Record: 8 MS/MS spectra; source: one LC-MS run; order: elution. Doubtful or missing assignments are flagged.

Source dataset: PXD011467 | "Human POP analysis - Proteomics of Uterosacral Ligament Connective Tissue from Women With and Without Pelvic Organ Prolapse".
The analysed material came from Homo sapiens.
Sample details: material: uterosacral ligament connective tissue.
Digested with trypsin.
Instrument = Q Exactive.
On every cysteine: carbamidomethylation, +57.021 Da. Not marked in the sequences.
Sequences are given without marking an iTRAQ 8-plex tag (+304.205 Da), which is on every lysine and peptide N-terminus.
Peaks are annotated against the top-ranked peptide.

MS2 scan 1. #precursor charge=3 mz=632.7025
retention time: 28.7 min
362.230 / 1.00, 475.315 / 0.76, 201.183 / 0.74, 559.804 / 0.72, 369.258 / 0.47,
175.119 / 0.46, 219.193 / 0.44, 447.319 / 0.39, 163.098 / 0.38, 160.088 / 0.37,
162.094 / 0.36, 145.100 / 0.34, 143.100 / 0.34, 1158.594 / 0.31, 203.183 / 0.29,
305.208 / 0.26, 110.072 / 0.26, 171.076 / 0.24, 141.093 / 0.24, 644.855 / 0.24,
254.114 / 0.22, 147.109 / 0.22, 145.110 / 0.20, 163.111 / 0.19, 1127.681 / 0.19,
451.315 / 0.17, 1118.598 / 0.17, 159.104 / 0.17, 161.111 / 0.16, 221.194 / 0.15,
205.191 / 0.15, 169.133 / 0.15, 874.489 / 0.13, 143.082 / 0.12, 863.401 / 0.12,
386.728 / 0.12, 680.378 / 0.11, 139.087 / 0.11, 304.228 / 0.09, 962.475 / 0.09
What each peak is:
b1²⁺: 369.258
y1: 175.119
y10: 1158.594
y7: 863.401
y8: 962.475
Candidate sequences:
* KPVVGQCTIER isolated at M+1 (70%)

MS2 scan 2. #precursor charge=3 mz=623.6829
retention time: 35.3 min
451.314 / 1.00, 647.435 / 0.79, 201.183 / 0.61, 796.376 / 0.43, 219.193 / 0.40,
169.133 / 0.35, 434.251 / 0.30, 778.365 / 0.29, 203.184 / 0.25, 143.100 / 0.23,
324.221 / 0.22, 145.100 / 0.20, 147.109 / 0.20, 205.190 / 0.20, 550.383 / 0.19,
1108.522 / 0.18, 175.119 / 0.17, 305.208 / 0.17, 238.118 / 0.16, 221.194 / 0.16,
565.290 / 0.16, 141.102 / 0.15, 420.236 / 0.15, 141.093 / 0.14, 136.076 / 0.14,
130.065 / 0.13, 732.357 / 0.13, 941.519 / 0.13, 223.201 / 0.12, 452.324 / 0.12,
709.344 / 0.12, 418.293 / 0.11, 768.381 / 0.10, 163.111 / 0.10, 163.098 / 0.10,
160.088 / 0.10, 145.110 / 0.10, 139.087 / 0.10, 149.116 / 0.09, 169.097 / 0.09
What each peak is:
y1: 451.314
y3: 647.435
b5: 796.376
b1: 434.251
b5-H2O: 778.365
y3²⁺: 324.221
y2: 550.383
b9: 1108.522
b2: 565.290
internal-PA-CO: 141.102
b4: 709.344
a5: 768.381
internal-PA: 169.097
Candidate sequences:
* EMSGSPASGIPVK isolated at M+1 (99%)

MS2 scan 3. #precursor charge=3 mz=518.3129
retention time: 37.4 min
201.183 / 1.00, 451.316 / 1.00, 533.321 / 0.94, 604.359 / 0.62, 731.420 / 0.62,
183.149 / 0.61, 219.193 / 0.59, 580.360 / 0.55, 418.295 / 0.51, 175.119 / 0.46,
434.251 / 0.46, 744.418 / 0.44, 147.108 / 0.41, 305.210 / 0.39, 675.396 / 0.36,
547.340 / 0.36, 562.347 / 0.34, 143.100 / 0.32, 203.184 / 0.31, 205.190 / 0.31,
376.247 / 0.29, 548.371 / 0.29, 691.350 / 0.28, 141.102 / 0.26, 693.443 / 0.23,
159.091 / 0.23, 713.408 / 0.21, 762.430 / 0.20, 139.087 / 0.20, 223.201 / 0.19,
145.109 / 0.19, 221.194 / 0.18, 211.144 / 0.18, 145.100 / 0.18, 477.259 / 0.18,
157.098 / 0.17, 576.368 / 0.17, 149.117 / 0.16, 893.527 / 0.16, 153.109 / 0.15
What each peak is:
y1: 451.316
b2: 533.321
b3: 604.359
y2: 580.360
b1: 418.295
b5-H2O: 744.418
tag ion: 305.210
b4: 675.396
y2-H2O: 562.347
y3: 693.443
b5: 762.430
a3: 576.368
Candidate sequences:
* IDAASPLEK isolated at M+1 (99%)

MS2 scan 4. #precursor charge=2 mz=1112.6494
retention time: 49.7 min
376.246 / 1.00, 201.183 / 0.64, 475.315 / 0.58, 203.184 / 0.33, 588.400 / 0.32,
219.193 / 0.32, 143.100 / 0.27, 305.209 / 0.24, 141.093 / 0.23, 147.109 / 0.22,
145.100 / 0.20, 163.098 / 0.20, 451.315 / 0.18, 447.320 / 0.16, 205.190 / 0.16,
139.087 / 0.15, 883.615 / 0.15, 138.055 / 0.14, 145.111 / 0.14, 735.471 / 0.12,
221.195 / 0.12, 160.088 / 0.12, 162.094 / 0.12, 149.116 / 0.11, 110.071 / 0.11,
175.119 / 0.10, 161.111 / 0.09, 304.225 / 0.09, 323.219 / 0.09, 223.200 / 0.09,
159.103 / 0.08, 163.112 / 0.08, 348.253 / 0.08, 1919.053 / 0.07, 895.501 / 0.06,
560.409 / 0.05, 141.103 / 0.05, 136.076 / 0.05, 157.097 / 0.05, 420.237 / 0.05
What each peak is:
b1: 376.246
b2: 475.315
b3: 588.400
tag ion: 305.209
y1: 451.315
a2: 447.320
y2: 883.615
b4: 735.471
a1: 348.253
b5: 895.501
a3: 560.409
Candidate sequences:
* AVLFCLSEDKK isolated at M+2 (99%)

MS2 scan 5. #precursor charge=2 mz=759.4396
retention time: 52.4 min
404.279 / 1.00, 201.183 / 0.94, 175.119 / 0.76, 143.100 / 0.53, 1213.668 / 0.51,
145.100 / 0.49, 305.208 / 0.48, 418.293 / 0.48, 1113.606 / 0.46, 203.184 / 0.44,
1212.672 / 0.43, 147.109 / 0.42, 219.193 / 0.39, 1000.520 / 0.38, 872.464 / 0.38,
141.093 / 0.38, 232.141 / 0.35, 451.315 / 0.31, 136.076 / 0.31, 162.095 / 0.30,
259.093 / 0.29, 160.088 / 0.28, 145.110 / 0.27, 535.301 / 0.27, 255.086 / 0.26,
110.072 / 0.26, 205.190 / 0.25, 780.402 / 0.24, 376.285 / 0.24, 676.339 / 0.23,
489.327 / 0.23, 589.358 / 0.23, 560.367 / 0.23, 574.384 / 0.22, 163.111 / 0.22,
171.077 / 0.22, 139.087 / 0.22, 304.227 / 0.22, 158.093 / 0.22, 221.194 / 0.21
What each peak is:
b1: 404.279
y1: 175.119
y11: 1113.606
y10: 1000.520
y8: 872.464
y2: 232.141
a1: 376.285
y6: 676.339
b3: 574.384
y1-NH3: 158.093
Candidate sequences:
* VLGAPVPAFEGR isolated at M+1 (99%)

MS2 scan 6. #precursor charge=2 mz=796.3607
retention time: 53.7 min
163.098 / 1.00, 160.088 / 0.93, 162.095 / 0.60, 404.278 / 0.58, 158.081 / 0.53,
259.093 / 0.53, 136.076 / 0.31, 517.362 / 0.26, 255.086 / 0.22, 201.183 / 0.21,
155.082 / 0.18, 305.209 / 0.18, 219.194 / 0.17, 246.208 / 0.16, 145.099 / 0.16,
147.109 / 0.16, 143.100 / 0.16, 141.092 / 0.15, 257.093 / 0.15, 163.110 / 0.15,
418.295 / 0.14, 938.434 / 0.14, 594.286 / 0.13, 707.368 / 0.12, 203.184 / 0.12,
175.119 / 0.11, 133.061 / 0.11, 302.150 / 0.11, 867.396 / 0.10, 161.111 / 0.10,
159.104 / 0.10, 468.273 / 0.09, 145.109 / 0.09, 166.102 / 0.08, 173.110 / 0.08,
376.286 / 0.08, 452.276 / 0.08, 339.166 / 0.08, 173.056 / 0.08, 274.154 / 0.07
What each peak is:
immonium Y: 136.076
tag ion: 305.209
b5: 938.434
b2: 594.286
b3: 707.368
y1: 133.061
b4: 867.396
y2-NH3: 173.056
Candidate sequences:
* CEICAPGFYGN (80%)

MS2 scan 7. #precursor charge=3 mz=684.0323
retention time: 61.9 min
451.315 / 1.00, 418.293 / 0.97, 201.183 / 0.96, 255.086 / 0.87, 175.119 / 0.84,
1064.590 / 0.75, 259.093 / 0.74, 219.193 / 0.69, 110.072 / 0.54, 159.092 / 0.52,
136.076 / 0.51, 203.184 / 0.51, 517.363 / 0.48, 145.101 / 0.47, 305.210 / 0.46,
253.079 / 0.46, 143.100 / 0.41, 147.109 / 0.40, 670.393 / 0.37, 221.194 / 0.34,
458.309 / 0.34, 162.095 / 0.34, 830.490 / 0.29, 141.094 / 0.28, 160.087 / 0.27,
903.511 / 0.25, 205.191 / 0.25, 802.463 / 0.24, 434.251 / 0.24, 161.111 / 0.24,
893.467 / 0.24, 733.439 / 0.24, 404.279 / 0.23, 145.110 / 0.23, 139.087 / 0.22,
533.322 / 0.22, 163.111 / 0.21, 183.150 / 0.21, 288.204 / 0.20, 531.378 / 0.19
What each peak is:
b1: 418.293
y1: 175.119
b2: 517.363
tag ion: 305.210
y6: 670.393
y4: 458.309
b5: 893.467
b4: 733.439
y2: 288.204
Candidate sequences:
* LVTDCVAAMNPDAVLR isolated at M+1 (95%)

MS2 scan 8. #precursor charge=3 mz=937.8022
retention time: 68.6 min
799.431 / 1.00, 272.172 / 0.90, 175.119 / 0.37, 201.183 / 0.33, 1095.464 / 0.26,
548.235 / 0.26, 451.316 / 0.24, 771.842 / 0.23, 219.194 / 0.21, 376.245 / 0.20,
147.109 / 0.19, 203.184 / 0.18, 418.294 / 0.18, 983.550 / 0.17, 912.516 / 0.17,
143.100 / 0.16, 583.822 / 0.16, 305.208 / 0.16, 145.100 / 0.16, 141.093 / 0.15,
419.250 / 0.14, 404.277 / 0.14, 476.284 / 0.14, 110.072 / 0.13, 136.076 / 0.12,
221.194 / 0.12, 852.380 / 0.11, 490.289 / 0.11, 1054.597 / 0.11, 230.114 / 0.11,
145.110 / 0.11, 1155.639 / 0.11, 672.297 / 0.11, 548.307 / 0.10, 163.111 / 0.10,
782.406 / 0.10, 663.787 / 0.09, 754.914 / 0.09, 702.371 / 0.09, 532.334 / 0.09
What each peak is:
y7: 799.431
y1: 175.119
b7: 1095.464
b1: 376.245
y9: 983.550
y8: 912.516
y4: 476.284
b5: 852.380
b2: 490.289
y10: 1054.597
y11: 1155.639
y7-NH3: 782.406
y6: 702.371
Candidate sequences:
* ANCSDNEFTQALTAAIPPESLTR isolated at M+1 (99%)